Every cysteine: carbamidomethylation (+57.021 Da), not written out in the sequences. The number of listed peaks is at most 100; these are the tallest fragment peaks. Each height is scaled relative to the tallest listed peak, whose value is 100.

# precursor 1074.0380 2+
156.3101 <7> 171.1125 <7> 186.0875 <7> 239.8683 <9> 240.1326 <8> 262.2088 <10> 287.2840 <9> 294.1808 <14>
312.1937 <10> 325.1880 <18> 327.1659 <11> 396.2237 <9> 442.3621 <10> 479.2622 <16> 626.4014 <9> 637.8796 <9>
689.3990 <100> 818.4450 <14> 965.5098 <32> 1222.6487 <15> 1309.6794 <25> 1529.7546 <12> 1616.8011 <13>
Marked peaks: 294.1808: y2 +FK; 479.2622: y4 +NA; 689.3990: y6 +PI; 818.4450: y7 +E; 965.5098: y8 +F; 1222.6487: y11 +GTV; 1309.6794: y12 +S; 1529.7546: y14 +GY; 1616.8011: y15 +S; 171.1125: b2 +LG; 240.1326: b3-18; 327.1659: b4-18; 186.0875: internal NA; 325.1880: internal PIN; 396.2237: internal PINA
Call: LGSSSVSGYSGTVFEPINAFK (very strong, 99%)
Modifications: none; Formula: C97H147N23O32; Calculated monoisotopic mass: 2146.0582 Da; Precursor error: +1.5 ppm; Explained intensity: 80%; Protein's organism: Flavobacterium johnsoniae; Precursor neutral mass: 2146.061 Da; Residues whose order the peaks leave open: L1-G2, S3-V6, G8-Y9, G11-V13, P16-I17, N18-A19, F20-K21

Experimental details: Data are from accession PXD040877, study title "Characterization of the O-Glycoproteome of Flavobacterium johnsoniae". organism=Flavobacterium johnsoniae UW101. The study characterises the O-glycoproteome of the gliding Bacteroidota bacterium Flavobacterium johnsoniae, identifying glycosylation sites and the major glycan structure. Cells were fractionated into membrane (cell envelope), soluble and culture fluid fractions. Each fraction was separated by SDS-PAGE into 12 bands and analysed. The sample: strain: UW101; extract: SDS-PAGE gel bands, trypsin digest. The proteins had been digested by trypsin. The peptides were measured on Orbitrap Fusion Lumos.